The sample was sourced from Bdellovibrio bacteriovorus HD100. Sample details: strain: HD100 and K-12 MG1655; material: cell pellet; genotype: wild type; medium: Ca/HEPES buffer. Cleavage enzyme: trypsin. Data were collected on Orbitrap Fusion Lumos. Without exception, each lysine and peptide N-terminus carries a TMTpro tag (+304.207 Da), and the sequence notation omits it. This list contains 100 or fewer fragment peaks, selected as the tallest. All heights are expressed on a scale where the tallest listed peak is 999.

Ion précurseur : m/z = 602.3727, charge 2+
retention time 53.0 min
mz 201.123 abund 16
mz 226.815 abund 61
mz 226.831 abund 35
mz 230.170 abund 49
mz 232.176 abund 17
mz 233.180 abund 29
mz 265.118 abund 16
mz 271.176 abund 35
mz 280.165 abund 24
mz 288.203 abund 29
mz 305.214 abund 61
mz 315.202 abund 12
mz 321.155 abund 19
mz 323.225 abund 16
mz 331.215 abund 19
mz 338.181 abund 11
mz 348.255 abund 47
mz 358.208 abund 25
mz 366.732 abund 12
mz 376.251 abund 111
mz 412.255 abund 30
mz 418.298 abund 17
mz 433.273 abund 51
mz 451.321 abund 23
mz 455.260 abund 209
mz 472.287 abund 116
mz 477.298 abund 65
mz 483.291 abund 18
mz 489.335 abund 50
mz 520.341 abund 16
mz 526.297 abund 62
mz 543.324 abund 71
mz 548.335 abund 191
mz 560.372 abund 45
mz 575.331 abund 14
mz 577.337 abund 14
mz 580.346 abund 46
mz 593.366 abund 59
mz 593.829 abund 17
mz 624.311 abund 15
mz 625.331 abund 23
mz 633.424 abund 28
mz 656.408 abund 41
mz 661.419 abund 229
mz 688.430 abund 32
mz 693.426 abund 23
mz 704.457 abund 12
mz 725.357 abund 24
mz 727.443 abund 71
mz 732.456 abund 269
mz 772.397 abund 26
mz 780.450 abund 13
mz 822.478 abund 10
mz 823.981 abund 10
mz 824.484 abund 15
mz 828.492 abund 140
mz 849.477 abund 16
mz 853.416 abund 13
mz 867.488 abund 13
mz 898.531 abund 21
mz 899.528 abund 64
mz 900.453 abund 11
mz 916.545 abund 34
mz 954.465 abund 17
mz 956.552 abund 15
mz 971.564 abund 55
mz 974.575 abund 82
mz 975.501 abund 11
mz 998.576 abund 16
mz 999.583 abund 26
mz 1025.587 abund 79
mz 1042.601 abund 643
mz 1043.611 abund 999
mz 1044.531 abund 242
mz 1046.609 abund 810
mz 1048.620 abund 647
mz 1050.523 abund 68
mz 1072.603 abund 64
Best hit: ATAIAPSLR
Conf.: near certain
Could also be: none close
Chemical formula: C47[13C]7H95N13[15N]2O15
Theoretical neutral mass: 1202.7308 Da
Explained intensity: 29%
Protein's organism: Bdellovibrio bacteriovorus
Observed mass: 1202.731 Da
Residues the ladder does not order: P6-S7, L8-R9
Peak identities:
y2	288.203
y4	472.287
y5	543.324
y6	656.408
y7	727.443
y8	828.492
b1	376.251
b2	477.298
b3	548.335
b4	661.419
b5	732.456
b7	916.545
y2-NH3	271.176
y3-NH3	358.208
y4-NH3	455.260
y5-NH3	526.297
b7-H2O	898.531
a1	348.255
a3	520.341
a4	633.424
a5	704.457
precursor-H2O²⁺	593.366
whole tag	305.214
Probable co-eluting peptide: QFISSYR (2+, m/z 602.84): y2 338.181, y5 625.331, b3 693.426, y6 772.397, b4 780.450, b5 867.488